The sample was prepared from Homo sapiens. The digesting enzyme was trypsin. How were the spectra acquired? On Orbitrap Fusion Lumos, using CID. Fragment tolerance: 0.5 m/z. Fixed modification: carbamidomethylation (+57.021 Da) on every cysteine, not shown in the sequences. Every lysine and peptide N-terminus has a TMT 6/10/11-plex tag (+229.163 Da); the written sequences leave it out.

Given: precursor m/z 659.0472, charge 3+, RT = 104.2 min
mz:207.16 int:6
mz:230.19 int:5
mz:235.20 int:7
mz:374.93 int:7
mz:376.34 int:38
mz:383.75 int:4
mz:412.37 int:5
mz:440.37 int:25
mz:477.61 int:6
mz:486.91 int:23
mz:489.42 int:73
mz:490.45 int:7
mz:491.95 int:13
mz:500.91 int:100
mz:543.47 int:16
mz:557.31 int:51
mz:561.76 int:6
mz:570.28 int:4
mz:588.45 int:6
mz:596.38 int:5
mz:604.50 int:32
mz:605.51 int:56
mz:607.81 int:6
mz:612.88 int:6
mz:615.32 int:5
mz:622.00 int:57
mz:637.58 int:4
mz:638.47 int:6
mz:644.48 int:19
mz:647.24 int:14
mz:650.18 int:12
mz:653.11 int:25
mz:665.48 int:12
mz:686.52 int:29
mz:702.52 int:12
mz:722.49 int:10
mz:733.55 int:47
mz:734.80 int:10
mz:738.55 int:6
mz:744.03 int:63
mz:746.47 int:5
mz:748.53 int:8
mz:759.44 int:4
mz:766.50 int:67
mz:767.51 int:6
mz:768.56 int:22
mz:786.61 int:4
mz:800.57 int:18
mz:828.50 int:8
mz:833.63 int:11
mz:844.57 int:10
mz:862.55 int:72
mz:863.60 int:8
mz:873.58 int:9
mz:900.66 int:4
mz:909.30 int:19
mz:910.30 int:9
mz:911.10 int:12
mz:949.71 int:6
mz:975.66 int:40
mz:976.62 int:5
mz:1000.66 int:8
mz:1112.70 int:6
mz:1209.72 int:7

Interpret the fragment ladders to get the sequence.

Given a precursor m/z of 659.0472 and a charge of 3+, the neutral mass equals 1974.120 Da.

For the y series, read from the C-terminus and start from water plus a proton (19.018):
y1 376.34: +357.32 = K(+229.16)
y2 489.42: +113.08 = L/I
y3 604.50: +115.08 = D
y4 733.55: +129.05 = E
y5 862.55: +129.00 = E
y6 975.66: +113.11 = L/I
y7 1112.70: +137.04 = H
y8 1209.72: +97.02 = P
MH+ - last y ion: 765.41 = residues left unassigned

b series, N-terminal end first, starting from the mass of a proton (1.007):
b2 440.37: +439.36 = tentatively L/I + P, after taking off the terminal +229.16, order unknown
b4 665.48: +225.11 = tentatively P + Q, order unknown
b5 766.50: +101.02 = T
b7 1000.66: +234.16 = tentatively A + Y, or F + S, or H + P, or M(+15.99) + S, order unknown

Together the steps give <439.36><225.11>TPHLEEDLK, with each open stretch written as its mass. L is written for L/I.

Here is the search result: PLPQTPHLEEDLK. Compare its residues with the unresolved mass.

439.36: [TMT6plex]-PL, 439.300 by calculation
225.11: PQ, 225.111 by calculation
Calculated mass 1974.119 Da; observed 1974.120 Da.

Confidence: confident, 99%
Marked peaks:
376.34 → y1
412.37 → a2
440.37 → b2
489.42 → y2
490.45 → y2 isotope
491.95 → b7-H2O++
500.91 → b7++
557.31 → b8++ or y7++
596.38 → y8-H2O++
604.50 → y3
605.51 → y8++
612.88 → b9-H2O++
622.00 → b9++
653.11 → p-H2O+++
665.48 → b4
686.52 → b10++
733.55 → y4
738.55 → a5
744.03 → b11++
748.53 → b5-H2O
759.44 → y11-H2O++
766.50 → b5
767.51 → b5 isotope
768.56 → y11++
800.57 → b12++
844.57 → y5-H2O
862.55 → y5
975.66 → y6
976.62 → y6 isotope
1000.66 → b7
1112.70 → y7
1209.72 → y8